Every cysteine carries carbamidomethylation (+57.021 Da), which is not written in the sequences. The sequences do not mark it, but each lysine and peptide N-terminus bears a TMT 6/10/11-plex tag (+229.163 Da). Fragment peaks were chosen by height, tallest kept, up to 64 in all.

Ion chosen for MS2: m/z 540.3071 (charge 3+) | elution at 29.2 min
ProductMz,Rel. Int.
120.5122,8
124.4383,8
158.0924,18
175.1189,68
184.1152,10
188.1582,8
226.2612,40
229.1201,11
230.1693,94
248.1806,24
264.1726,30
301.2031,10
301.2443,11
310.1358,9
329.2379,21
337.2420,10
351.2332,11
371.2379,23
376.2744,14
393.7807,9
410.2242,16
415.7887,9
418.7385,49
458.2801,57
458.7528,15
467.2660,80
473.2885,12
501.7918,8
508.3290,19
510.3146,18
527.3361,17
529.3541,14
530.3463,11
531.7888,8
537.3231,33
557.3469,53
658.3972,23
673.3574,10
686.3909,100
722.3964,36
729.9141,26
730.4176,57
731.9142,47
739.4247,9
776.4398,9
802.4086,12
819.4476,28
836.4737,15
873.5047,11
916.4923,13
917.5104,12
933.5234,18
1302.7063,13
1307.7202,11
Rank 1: VEVEPPPDRPVR 99%
Mods: only the fixed ones | Monoisotopic mass: 1617.9041 Da | Precursor error: -2.9 ppm | Bonds covered: 10 of 11 | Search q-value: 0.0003 | Taxon: Homo sapiens
Assigned peaks: y1-NH3 = 158.0924; y1 = 175.1189; internal EV = 229.1201; intact tag = 230.1693; y4^2 = 264.1726; a1 = 301.2443; b1 = 329.2379; y3 = 371.2379; y7-NH3^2 = 410.2242; y7^2 = 418.7385; b2 = 458.2801; y8-NH3^2 = 458.7528; y8^2 = 467.2660; y4-NH3 = 510.3146; y4 = 527.3361; a3 = 529.3541; y9^2 = 531.7888; b3 = 557.3469; a4 = 658.3972; b10^2 = 673.3574; b4 = 686.3909; y6-NH3 = 722.3964; y6 = 739.4247; y7-NH3 = 819.4476; y7 = 836.4737; y8-NH3 = 916.4923; y8 = 933.5234

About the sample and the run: The sample was sourced from Homo sapiens. Peptides were generated by digestion with trypsin. For these measurements the instrument was Orbitrap Fusion and fragmentation was done by HCD.